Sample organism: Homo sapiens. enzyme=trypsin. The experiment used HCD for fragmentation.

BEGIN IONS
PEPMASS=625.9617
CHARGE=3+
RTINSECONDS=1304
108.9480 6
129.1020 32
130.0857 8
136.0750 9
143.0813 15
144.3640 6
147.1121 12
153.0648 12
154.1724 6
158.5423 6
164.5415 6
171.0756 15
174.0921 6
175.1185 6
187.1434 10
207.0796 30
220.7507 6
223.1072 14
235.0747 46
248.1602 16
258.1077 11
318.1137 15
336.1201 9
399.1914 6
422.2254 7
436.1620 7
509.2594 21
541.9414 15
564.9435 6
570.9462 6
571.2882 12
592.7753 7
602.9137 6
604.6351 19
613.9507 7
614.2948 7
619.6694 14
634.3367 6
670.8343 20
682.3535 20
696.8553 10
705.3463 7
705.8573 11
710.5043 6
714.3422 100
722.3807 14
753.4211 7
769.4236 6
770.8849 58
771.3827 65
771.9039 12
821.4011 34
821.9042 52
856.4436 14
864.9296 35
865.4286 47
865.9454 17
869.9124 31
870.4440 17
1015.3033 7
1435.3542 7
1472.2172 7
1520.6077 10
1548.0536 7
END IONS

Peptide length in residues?
It has 17 residues.

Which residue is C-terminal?
Residue: lysine (K).

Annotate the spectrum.
  147.11 y1
  248.16 y2
  422.23 y4
  509.26 y5
  722.38 y7
  670.83 y12^2+
  714.34 y13^2+
  770.88 y14^2+
  821.40 y15^2+
  864.93 y16^2+
  235.07 b2
  336.12 b3
  129.10 y1-H2O
  130.09 y1-NH3
  705.35 y7-NH3
  171.08 b2-CH4SO
  318.11 b3-H2O
  207.08 a2
  604.64 precursor-CH4SO^3+
  136.08 Y immonium
  771.38 y14^2+ isotope
  821.90 y15^2+ isotope
  865.43 y16^2+ isotope

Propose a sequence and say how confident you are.
M[+15.9949]STLSYRPSDNVSSSTK (prob. 99%)

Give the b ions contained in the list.
b2 and b3.

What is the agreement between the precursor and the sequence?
-2.5 ppm, based on a calculated m/z of 625.9633.

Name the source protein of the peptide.
Type-1 angiotensin II receptor (AGTR1, P30556), residues 334 to 350.